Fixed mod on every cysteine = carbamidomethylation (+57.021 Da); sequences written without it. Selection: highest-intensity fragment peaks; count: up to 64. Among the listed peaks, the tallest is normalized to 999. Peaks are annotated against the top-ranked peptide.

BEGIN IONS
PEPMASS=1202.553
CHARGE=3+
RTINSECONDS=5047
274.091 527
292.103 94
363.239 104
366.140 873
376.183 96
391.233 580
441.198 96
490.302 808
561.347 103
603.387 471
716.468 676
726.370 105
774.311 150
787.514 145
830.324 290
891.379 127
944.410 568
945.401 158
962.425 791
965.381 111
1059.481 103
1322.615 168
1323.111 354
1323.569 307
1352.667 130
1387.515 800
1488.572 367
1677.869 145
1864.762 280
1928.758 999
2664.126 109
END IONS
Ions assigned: 376.183 = y4; 830.324 = y7 +CM[Oxidation]F; 1387.515 = y12; 1488.572 = y13 +T; 1928.758 = y17; 1322.615 = y24++; 891.379 = b9; 962.425 = b10 +A; 1059.481 = b11 +P; 1352.667 = b14 +PPV; 1677.869 = b17 +VLL; 1864.762 = y17-CH4SO; 774.311 = b8-H2O; 944.410 = b10-H2O; 391.233 = int PPPV; 441.198 = int PDVE; 490.302 = int PPPVV; 603.387 = int PPPVVL; 1323.111 = y24++ 13C
Candidates:
1) CSGTEASVVAPPPVVLLPDVETPSEEDCM[Oxidation]FGN[Deamidated]GK, probability 0.85
Monoisotopic mass: 3604.6259 Da | Backbone bonds with an ion: 9 of 33 | Measured neutral mass: 3604.637 Da | Order taken from the database: C1-V9, P12-V14, V15-L17, P18-E21, P23-D27, C28-F30, G31-K34

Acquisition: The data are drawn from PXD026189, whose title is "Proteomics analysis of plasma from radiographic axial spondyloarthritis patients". Sample source (organism): Homo sapiens. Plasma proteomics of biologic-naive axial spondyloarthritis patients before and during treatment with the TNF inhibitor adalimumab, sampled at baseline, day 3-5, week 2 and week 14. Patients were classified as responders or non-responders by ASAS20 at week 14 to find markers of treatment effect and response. The sample: material: depleted plasma; time: baseline; treatment: none (pre-treatment); clinical group: axial spondyloarthritis, non-responder. Proteolysis was carried out with trypsin. The experiment used Q Exactive HF as its mass spectrometer.